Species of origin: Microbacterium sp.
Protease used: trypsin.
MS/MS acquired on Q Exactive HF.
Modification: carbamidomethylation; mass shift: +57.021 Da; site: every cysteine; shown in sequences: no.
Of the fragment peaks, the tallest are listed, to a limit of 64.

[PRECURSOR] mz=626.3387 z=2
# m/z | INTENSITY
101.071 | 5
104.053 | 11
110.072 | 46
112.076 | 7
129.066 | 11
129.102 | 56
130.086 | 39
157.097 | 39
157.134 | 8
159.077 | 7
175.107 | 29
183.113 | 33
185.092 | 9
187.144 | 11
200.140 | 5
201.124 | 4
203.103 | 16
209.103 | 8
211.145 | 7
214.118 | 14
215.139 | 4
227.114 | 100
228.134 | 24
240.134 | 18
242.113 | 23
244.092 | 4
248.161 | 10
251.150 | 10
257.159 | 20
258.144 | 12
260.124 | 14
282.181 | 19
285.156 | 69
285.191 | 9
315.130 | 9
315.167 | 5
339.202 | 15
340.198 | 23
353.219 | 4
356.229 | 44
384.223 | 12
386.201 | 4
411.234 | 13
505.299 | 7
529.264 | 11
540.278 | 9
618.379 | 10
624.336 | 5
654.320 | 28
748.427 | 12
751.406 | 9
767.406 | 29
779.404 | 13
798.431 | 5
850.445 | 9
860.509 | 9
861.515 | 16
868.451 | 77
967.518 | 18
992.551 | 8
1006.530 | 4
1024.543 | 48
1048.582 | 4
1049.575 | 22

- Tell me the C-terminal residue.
  Alanine (A)

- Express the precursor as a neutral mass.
  Applying (m/z − 1.00728) × 2 yields 1250.663 Da.

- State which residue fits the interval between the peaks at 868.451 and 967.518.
  The step is 99.067; valine (V) has residue mass 99.068 and matches it.

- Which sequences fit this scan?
  AGVGVTLNEALHA
Probability: 0.99

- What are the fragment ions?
  227.114 = y2, 868.451 = y8, 285.156 = b4, 129.102 = internal GV-CO, 1024.543 = y10, 110.072 = immonium H, 356.229 = a5, 157.097 = internal GV, 183.113 = internal VT-H2O, 767.406 = y7, 654.320 = y6, 228.134 = b3, 340.198 = y3, 257.159 = a4, 240.134 = internal GVT-H2O, 967.518 = y9, 214.118 = internal GVG, 411.234 = y4, 258.144 = internal GVT, 384.223 = b5, 129.066 = b2, 187.144 = internal TL-CO, 251.150 = internal LH, 315.130 = internal NEA, 540.278 = y5, 850.445 = y8-H2O, 209.103 = y2-H2O, 200.140 = a3, 101.071 = a2, 201.124 = internal VT, 215.139 = internal TL, 244.092 = internal NE, 1006.530 = y10-H2O

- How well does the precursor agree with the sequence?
  The mass error is +0.8 ppm, as the calculated m/z is 626.3382.